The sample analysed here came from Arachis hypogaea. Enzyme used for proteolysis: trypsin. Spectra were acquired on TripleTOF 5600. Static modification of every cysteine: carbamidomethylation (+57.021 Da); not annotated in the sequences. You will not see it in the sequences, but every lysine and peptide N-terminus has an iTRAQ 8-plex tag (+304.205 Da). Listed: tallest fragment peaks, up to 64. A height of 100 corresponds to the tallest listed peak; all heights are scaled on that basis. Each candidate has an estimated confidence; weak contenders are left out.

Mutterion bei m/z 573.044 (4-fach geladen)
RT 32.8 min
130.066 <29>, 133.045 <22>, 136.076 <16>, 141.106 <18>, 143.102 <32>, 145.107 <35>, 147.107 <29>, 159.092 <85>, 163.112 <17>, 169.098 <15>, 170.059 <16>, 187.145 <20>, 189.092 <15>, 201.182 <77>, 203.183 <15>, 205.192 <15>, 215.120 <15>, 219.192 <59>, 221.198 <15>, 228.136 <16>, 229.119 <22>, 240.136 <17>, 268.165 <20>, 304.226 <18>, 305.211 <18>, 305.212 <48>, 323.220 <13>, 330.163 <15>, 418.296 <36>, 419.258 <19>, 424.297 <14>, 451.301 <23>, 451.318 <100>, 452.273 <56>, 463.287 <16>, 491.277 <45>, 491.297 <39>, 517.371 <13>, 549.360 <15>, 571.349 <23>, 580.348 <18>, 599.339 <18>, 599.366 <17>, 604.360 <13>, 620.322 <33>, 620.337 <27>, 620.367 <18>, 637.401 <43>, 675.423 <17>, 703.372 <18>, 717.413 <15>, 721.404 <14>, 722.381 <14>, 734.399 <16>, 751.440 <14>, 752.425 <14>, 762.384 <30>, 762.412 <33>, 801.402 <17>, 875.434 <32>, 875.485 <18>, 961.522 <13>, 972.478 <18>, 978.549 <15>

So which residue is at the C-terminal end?
Lysine (K).

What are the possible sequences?
WETCSETININWK - 99%

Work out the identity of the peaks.
133.045 → Imm-C(cam)
159.092 → Imm-W
305.212 → intact tag
451.318 → y1+
491.297 → b1+
620.337 → b2+
620.367 → y2-NH3+
637.401 → y2+
703.372 → b3-H2O+
751.440 → y3+
978.549 → y5+